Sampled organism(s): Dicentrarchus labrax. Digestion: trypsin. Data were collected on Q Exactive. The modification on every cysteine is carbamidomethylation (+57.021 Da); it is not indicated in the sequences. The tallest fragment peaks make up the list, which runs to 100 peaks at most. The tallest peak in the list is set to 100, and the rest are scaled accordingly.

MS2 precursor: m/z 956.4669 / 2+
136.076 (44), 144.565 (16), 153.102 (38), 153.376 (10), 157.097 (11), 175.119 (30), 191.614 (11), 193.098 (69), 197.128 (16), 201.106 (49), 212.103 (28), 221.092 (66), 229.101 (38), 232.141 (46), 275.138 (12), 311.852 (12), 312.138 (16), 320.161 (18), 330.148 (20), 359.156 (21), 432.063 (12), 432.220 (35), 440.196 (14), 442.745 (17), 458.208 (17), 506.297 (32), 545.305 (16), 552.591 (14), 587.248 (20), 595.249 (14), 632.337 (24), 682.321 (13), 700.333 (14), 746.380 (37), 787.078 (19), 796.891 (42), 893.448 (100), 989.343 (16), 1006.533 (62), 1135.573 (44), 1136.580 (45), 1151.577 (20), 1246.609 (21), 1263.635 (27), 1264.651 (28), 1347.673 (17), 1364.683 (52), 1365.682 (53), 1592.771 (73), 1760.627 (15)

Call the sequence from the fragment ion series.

The precursor sits at m/z 956.4669 with charge 2+, so the neutral mass is 1910.919 Da.

Beginning at water plus a proton (19.018), read the y ions from the C-terminus:
y1 175.119: +156.101 = R
y2 232.141: +57.022 = G
y4 432.220: +200.079 = possibly A + E
y5 545.305: +113.085 = L/I
y6 632.337: +87.032 = S
y7 746.380: +114.043 = N
y8 893.448: +147.068 = F
y9 1006.533: +113.085 = L/I
y10 1135.573: +129.040 = E
y11 1263.635: +128.062 = Q
y12 1364.683: +101.048 = T
y14 1592.771: +228.088 = possibly M + P, or N + N
Beyond the last y ion, up to the whole peptide (MH+): 319.16 = possibly R + Y

b ladder (N-terminus first), start = proton (1.007):
b2 221.092: +220.085 = possibly G + Y
b3 320.161: +99.069 = V

Combined: [220.085]V[228.088]TQELFNSL[200.079]GR. These steps give only the mass of each gap. I and L are not distinguished.

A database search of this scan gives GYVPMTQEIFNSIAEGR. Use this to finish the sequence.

220.085 Da is GY, whose residues add up to 220.085.
228.088 Da is PM, whose residues add up to 228.093.
200.079 Da is AE, whose residues add up to 200.080.
Its calculated mass is 1910.920 Da, and the precursor gives 1910.919.

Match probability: 99%
Assignments: 136.076: imm Y, 175.119: y1, 193.098: a2, 197.128: internal-VP, 201.106: internal-PM-CO, 221.092: b2, 229.101: internal-PM, 232.141: y2, 312.138: internal-PMT-H2O, 320.161: b3, 330.148: internal-PMT, 359.156: internal-TQE, 432.220: y4, 458.208: internal-PMTQ, 545.305: y5, 587.248: internal-PMTQE, 632.337: y6, 700.333: internal-PMTQEI, 746.380: y7, 796.891: y14^2+, 893.448: y8, 1006.533: y9, 1135.573: y10, 1136.580: y10 M+1, 1246.609: y11-NH3, 1263.635: y11, 1364.683: y12, 1365.682: y12 M+1, 1592.771: y14